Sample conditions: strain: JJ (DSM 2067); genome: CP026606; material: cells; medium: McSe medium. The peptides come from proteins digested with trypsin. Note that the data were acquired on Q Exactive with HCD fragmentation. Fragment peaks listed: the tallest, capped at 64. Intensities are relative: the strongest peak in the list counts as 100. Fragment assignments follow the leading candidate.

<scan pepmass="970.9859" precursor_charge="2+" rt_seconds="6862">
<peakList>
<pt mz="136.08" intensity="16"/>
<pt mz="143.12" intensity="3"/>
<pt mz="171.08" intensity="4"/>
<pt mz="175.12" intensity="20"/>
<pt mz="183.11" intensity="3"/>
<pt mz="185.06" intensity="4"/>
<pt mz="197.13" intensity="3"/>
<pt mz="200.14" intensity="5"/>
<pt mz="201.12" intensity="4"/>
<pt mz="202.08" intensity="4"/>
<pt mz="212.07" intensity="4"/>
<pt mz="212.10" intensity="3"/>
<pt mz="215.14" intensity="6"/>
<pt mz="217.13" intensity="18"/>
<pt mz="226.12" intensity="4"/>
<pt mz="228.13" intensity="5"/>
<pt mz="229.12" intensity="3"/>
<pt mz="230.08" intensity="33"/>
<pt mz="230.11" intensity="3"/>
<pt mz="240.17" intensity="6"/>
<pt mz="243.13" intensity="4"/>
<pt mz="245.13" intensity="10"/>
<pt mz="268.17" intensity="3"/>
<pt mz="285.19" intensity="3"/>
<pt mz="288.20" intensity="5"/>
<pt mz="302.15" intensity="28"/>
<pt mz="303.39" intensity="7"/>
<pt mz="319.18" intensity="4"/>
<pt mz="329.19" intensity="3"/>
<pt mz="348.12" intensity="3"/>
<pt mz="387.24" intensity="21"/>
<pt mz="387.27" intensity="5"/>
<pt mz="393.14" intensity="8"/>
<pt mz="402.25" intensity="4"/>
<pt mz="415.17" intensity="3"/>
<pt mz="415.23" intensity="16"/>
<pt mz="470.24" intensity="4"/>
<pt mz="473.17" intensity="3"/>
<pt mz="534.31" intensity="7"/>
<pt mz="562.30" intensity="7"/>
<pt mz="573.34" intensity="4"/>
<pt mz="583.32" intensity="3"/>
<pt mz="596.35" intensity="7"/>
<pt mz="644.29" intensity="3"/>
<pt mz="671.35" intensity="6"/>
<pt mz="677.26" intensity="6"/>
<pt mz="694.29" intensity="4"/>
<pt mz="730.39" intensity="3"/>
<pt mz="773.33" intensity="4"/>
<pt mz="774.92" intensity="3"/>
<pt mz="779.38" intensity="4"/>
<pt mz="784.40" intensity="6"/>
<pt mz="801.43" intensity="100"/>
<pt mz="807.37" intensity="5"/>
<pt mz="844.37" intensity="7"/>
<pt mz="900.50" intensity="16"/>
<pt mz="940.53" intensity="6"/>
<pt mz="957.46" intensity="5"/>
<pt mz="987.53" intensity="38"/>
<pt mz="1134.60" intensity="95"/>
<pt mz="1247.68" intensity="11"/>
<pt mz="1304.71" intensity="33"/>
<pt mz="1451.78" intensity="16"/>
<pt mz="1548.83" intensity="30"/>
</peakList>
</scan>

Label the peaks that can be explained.
175.12 [y1 +R], 387.27 [y3 +IV], 573.34 [y5 +GE], 801.43 [y7 +PM], 900.50 [y8 +V], 987.53 [y9 +S], 1134.60 [y10 +F], 1247.68 [y11 +I], 1304.71 [y12 +G], 1451.78 [y13 +F], 1548.83 [y14 +P], 774.92 [y14++], 230.08 [b2 +DN], 393.14 [b3 +Y], 694.29 [b6 +PFG], 807.37 [b7 +I], 784.40 [y7-NH3], 212.07 [b2-H2O], 473.17 [b4-NH3], 677.26 [b6-NH3], 202.08 [a2], 779.38 [a7], 197.13 [int. VP], 215.14 [int. EI-CO], 217.13 [int. PF-CO], 243.13 [int. EI], 245.13 [int. PF], 302.15 [int. PFG], 415.17 [int. PMGE], 415.23 [int. PFGI], 562.30 [int. PFGIF], 136.08 [imm. Y]

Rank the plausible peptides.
{"DNYPFGIFSVPMGEIVR": 0.98}

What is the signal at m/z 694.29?
What appears at m/z 694.29 is b6, namely the first 6 residues (DNYPFG), charge 1+.